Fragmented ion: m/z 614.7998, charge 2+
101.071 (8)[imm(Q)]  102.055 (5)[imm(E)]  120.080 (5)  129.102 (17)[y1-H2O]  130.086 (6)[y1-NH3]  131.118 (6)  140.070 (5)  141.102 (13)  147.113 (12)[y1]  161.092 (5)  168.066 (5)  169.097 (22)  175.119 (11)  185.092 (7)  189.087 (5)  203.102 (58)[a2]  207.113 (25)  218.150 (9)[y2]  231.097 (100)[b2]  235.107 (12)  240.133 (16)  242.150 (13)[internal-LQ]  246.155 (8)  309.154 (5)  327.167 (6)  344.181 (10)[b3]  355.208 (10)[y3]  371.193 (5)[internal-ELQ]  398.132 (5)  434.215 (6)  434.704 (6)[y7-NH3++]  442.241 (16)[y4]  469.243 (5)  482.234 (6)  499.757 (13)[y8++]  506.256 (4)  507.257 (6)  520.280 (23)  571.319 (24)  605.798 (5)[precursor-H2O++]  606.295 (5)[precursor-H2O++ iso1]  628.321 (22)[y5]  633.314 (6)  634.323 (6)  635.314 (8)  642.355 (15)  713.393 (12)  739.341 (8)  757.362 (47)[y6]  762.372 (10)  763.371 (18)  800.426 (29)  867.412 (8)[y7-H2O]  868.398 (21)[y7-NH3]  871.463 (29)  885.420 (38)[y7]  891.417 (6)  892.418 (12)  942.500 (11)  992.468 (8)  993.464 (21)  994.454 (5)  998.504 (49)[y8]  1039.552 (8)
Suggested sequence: TELQEWSHAK (99%)
Mods: none
Precursor mass error: -2.7 ppm
Intensity explained: 52%
Cleavages seen: 8 of 9
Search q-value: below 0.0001
Order not shown by the fragments: T1-E2

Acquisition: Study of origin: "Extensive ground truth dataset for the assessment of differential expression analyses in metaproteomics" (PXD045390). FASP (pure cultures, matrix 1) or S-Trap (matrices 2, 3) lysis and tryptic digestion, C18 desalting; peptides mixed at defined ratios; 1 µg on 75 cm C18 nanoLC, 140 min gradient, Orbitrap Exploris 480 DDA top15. Digest: trypsin. These are HCD spectra acquired on Orbitrap Exploris 480.